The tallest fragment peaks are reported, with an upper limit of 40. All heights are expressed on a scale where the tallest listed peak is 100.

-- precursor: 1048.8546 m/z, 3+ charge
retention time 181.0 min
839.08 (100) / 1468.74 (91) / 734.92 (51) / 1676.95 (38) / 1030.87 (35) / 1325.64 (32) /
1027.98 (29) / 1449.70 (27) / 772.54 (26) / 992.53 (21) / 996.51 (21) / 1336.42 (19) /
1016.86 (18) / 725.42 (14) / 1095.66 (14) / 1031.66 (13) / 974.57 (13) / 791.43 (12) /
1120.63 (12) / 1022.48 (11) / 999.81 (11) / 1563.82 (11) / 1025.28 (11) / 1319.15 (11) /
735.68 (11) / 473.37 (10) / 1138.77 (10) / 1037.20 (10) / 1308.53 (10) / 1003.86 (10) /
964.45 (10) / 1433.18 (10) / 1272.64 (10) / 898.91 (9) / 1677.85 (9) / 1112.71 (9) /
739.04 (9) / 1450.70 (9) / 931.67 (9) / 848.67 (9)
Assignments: y2 at 473.37; y8 at 1095.66; y11 at 1468.74; y11²⁺ at 734.92; y12²⁺ at 791.43; y13²⁺ at 848.67; b7 at 992.53; b8 at 1120.63; b11 at 1449.70; b11²⁺ at 725.42; b12 at 1563.82; b13 at 1676.95; b13²⁺ at 839.08; b21²⁺ at 1308.53; b7-H2O at 974.57; b16-H2O²⁺ at 1016.86; b11 iso1 at 1450.70; b13 iso1 at 1677.85
Candidate: [TMT6plex]-C[Carbamidomethyl]ELSSSVQTDINLPYLTM[Oxidation]DS[Formyl]SGPK[TMT6plex] (15%); [TMT6plex]-C[Carbamidomethyl]ELSSSVQTDINLPYLTM[Oxidation]DSS[Formyl]GPK[TMT6plex] (15%); [TMT6plex]-C[Carbamidomethyl]ELSSSVQTDINLPYLT[Formyl]M[Oxidation]DSSGPK[TMT6plex] (10%)
The fragments leave the site open.
Neutral mass: 3143.542 Da

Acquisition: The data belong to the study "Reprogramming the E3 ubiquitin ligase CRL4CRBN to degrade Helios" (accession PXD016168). Material from Homo sapiens was analysed. Sample conditions: run type: fraction series; strain: Jurkat; material: cells; health: T-cell acute lymphoblastic leukemia cell line; time: 4 hours; tmt channels: vehicle (DMSO) x3, ALV1 1 µM, ALV2 1 µM; fraction: 24. The digestion used trypsin. Instrument: Orbitrap Fusion Lumos; fragmentation: CID. Fragments were measured at unit resolution, so match them within 0.5 m/z.